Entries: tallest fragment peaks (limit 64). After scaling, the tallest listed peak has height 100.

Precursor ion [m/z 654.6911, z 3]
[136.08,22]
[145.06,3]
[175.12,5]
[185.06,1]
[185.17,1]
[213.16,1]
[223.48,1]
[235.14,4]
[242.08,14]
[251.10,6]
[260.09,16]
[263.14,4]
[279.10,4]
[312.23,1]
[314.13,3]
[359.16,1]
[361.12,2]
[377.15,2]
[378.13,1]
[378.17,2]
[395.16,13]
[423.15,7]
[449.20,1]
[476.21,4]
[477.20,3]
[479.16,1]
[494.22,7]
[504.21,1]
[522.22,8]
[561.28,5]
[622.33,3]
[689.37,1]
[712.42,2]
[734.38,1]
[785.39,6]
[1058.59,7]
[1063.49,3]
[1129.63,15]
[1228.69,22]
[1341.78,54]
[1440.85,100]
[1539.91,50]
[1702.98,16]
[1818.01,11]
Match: GSDYVVLVAGVGRKPGMTR [99%]
Mods: none | Molecular formula: C85H144N26O25S | Monoisotopic mass: 1961.0517 Da | Intensity explained: 92% | Backbone bonds with an ion: 11 of 18 | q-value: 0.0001 | Precursor neutral mass: 1961.051 Da | Stretches of unproven order: G1-S2, G10-R13, P15-T18
Assigned peaks: 175.12 (y1+), 561.28 (y5+), 689.37 (y6+), 1058.59 (y10+), 1129.63 (y11+), 1228.69 (y12+), 1341.78 (y13+), 1440.85 (y14+), 1539.91 (y15+), 1702.98 (y16+), 1818.01 (y17+), 145.06 (b2+), 260.09 (b3+), 423.15 (b4+), 522.22 (b5+), 734.38 (b7+), 712.42 (y14-NH3++), 242.08 (b3-H2O+), 504.21 (b5-H2O+), 395.16 (a4+), 494.22 (a5+), 185.17 (int(VL-CO)), 213.16 (int(VL)), 235.14 (int(YV-CO)), 251.10 (int(DY-CO)), 263.14 (int(YV)), 279.10 (int(DY)), 312.23 (int(VVL)), 136.08 (immonium Y)

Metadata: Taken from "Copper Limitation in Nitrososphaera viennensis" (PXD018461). Species of origin: Nitrososphaera viennensis EN76. The sample: strain: EN76; material: cells; treatment: copper limitation (TETA chelator); time: 13 days; extract: TRIzol protein extract. Proteins were subjected to digestion with trypsin. These spectra were measured on Q Exactive Plus. Multiply charged fragments may be listed at their singly charged m/z, since the data were charge-deconvoluted.